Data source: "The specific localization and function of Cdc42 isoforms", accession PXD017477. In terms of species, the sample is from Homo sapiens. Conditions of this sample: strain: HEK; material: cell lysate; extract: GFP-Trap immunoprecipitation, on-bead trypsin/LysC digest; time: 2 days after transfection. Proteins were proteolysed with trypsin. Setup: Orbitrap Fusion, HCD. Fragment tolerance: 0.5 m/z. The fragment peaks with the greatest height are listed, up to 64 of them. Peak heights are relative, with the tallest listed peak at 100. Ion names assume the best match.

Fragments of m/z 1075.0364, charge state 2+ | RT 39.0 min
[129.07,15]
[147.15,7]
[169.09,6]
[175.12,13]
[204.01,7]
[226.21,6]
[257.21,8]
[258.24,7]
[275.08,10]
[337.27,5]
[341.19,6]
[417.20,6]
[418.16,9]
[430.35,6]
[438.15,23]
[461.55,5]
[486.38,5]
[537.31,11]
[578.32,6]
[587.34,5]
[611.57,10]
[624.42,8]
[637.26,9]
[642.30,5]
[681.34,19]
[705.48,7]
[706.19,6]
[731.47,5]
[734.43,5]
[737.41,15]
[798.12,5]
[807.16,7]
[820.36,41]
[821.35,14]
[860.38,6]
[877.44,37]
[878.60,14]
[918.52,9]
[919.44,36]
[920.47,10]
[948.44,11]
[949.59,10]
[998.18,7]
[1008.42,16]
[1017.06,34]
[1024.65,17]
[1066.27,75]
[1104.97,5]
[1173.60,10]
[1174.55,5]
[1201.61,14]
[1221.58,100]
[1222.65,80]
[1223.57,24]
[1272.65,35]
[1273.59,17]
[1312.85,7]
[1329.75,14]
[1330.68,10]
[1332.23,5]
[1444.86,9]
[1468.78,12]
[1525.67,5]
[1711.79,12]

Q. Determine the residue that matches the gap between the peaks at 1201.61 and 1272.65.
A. The gap comes to 71.04. The residue that fits is alanine (A), residue mass 71.04.

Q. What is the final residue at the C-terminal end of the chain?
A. K, that is, lysine.

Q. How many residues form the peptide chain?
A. Peptide length = 20 residues.

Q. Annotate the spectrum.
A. 147.15: y1; 275.08: y2; 438.15: y3; 537.31: y4; 624.42: y5; 681.34: y6; 877.44: y8; 1173.60: y11; 587.34: y11(2+); 1329.75: y13; 1444.86: y14; 430.35: b4; 705.48: b6; 820.36: b7; 919.44: b8; 1201.61: b11; 1272.65: b12; 637.26: b12(2+); 1468.78: b14; 1525.67: b15; 1711.79: b17; 129.07: y1-H2O; 257.21: y2-H2O; 578.32: y11-H2O(2+); 948.44: y9 or a9; 1066.27: precursor-H2O(2+); 821.35: b7 13C; 878.60: y8 13C; 920.47: b8 13C; 1174.55: y11 13C; 1273.59: b12 13C; 1330.68: y13 13C

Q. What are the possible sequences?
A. ESGRFQDVGPQAPVGSVYQK
Confidence: almost certain, 99%